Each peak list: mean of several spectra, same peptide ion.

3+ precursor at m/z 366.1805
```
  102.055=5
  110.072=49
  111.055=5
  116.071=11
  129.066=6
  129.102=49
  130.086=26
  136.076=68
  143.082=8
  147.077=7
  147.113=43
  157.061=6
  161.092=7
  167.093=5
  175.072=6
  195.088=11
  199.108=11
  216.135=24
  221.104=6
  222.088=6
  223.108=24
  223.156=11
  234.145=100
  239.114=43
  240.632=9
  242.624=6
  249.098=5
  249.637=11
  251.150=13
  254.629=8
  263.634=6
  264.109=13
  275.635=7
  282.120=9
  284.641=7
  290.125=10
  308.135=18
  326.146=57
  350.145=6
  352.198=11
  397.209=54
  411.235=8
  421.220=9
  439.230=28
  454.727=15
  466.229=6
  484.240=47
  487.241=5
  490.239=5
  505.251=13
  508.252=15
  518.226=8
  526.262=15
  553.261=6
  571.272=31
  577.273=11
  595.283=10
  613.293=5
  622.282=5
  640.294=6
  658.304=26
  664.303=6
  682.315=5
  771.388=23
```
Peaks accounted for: y2 = 234.145 | imm(Y) = 136.076 | b3 = 326.146 | y3 = 397.209 | imm(H) = 110.072 | y1-H2O = 129.102 | y4 = 484.240 | y1 = 147.113 | int(TH) = 239.114 | y5 = 571.272 | b4 = 439.230 | y6 = 658.304 | y1-NH3 = 130.086 | y2-H2O = 216.135 | y7 = 771.388 | b3-H2O = 308.135 | b5 = 526.262 | b5-H2O = 508.252 | y8++ = 454.727 | int(HI) = 251.150 | y9++ = 505.251 | y3++ = 199.108 | int(THI) = 352.198 | int(HI-CO) = 223.156 | b6-H2O = 595.283 | b4-H2O = 421.220 | a4 = 411.235 | b5-H2O++ = 254.629 | int(SS-CO) = 147.077 | a2 = 161.092 | y4-H2O = 466.229 | y6-H2O = 640.294 | int(SS-H2O) = 157.061 | y5-H2O = 553.261 | int(TH-H2O) = 221.104 | b5++ = 263.634 | int(SS) = 175.072 | y4++ = 242.624 | b7-H2O = 682.315 | b6 = 613.293
Top hit: STHISSSYSK
Probability: 0.99
Competing matches: nothing close
PTMs: none
Formula: C46H73N13O18
Monoisotopic mass: 1095.5197 Da
Matched intensity: 82%
Bond coverage: 9 of 9
Stretches of unproven order: none

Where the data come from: The biological source of the sample is Escherichia coli. Fragmentation = HCD.